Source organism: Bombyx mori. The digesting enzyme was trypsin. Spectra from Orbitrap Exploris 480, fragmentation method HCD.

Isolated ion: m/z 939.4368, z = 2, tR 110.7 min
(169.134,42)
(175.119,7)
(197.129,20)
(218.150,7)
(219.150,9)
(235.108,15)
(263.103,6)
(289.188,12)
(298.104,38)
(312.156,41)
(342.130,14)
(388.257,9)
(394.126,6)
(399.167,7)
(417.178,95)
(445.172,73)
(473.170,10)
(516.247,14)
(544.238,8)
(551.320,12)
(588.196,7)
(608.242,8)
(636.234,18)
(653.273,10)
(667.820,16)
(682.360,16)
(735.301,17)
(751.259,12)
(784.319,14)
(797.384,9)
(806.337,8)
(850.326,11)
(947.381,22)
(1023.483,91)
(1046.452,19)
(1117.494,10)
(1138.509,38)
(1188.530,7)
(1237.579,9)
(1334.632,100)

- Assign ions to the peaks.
  169.134 int VP-CO, 197.129 int VP, 218.150 y2, 235.108 int DF-CO, 263.103 int DF, 289.188 y3, 298.104 b3, 312.156 int PVD, 342.130 int DPE, 388.257 y4, 417.178 a4, 445.172 b4, 473.170 int PEDM, 516.247 a5, 544.238 b5, 551.320 y5, 636.234 int PEDMY, 667.820 y12++, 682.360 y6, 735.301 int PEDMYV, 797.384 y7, 1023.483 y9, 1138.509 y10, 1237.579 y11, 1334.632 y12

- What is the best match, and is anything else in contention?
  [Gln->pyro-Glu]-QADFVPVDPEDMYVAAK
ID confidence: confident

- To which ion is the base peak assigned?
  That peak, m/z 1334.632, is y12: the last 12 residues (PVDPEDMYVAAK), charge 1+.